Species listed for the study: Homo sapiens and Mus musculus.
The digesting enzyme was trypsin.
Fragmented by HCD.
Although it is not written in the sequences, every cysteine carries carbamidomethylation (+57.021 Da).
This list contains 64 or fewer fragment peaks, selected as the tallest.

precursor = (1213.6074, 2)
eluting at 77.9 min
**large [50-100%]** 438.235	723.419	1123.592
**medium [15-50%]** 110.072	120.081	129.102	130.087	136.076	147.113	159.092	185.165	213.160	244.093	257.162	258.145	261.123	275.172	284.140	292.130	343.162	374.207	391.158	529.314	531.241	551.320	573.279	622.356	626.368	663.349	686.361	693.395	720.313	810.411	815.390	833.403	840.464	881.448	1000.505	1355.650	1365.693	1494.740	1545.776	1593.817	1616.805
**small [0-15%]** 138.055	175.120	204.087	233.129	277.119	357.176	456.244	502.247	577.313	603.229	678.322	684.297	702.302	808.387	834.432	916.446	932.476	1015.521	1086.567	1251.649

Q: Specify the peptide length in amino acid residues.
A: 21 residues long.

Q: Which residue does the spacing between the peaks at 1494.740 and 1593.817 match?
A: Spacing 99.077 -> valine (V), residue mass 99.068.

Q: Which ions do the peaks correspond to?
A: {"immonium F": 120.081, "y1-H2O": 129.102, "y1-NH3": 130.087, "immonium Y": 136.076, "y1": 147.113, "immonium W": 159.092, "a2": 185.165, "b2": 213.160, "int EN": 244.093, "y2-H2O": 257.162, "y2-NH3": 258.145, "y2": 275.172, "int EF": 277.119, "int PW": 284.140, "int YQ": 292.130, "int VEN": 343.162, "y3": 438.235, "b5": 456.244, "int PWFA": 502.247, "y4": 551.320, "int PWFAA": 573.279, "y5": 622.356, "y6": 693.395, "b8-H2O": 815.390, "b8": 833.403, "y7": 840.464, "b9": 932.476, "y9": 1123.592, "y10": 1251.649, "y11": 1365.693, "y12": 1494.740, "y13": 1593.817}

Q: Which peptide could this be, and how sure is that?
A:
1. IVGGEFTEVENQPWFAAIYQK (very strong)

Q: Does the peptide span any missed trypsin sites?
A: There are none.

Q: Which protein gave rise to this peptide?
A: Urokinase-type plasminogen activator (Plau, P06869, Mus musculus), residues 180 to 200.

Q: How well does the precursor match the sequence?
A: Theory gives m/z 1213.6050; the error is then +2.0 ppm.